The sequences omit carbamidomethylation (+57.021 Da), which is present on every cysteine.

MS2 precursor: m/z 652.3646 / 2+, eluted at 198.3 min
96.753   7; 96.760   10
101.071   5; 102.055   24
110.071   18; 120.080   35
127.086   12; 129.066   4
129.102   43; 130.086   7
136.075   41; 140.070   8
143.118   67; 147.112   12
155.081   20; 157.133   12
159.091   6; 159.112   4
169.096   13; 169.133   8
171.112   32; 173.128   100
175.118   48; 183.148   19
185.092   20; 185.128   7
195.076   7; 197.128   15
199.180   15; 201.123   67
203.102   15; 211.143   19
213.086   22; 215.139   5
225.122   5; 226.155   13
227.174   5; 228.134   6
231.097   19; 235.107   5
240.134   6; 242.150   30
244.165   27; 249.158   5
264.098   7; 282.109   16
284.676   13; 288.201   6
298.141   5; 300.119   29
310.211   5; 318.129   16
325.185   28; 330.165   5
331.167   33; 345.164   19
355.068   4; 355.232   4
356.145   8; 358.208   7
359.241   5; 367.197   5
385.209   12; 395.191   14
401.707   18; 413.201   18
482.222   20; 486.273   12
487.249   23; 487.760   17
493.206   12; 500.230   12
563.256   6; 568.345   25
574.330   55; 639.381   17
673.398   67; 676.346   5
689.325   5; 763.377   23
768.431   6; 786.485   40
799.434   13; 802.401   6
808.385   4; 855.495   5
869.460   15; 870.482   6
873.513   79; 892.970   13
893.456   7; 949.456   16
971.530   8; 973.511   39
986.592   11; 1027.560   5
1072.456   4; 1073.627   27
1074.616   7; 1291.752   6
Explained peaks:
y1 +R: 175.118
y2 +I: 288.201
y3 +A: 359.241
y5 +SQ: 574.330
y6 +V: 673.398
y7 +I: 786.485
y8 +S: 873.513
y9 +L: 986.592
y10 +S: 1073.627
b2 +ET: 231.097
b3 +S: 318.129
y8-18: 855.495
b2-18: 213.086
b3-18: 300.119
b4-18: 413.201
b5-18: 500.230
a1: 102.055
a2: 203.102
immonium Q: 101.071
Proposed sequence: ETSLSIVSQAIR, probability 0.99
Modified residues: none | Molecular formula: C55H98N16O20 | Monoisotopic mass: 1302.7143 Da | Precursor error: +0.2 ppm | Explained intensity: 29% | Precursor neutral mass: 1302.715 Da | Residues whose order the peaks leave open: E1-T2, S8-Q9

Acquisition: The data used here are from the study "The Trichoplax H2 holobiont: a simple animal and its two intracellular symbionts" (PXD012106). The origin of the sample is Trichoplax sp. H2. The peptides result from digestion with trypsin. How were the spectra acquired? On Q Exactive, using HCD.